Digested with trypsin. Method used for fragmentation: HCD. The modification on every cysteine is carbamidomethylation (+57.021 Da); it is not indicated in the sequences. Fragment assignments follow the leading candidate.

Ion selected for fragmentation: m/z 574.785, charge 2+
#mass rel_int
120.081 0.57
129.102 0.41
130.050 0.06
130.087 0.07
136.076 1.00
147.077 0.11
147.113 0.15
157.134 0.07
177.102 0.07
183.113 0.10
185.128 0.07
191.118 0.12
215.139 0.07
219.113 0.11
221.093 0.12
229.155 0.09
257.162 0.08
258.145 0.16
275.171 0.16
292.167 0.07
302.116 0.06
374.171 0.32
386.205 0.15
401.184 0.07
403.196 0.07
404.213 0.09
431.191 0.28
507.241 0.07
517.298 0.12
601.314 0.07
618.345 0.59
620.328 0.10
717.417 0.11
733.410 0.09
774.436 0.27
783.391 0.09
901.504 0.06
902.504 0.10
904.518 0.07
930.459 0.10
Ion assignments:
ion	m/z
F immonium	120.081
y1-H2O	129.102
y1-NH3	130.087
Y immonium	136.076
y1	147.113
a2	191.118
b2	219.113
y5	507.241
y6	620.328
y7	783.391
y8	930.459
Leading candidate: FAFYLGDTSK
Confidence in the match: 99%
Mods: none; Molecular formula: C55H77N11O16; Calculated mass: 1147.5550 Da; Observed mass: 1147.555 Da; Order not fixed by the main ion series: F1-A2, G6-S9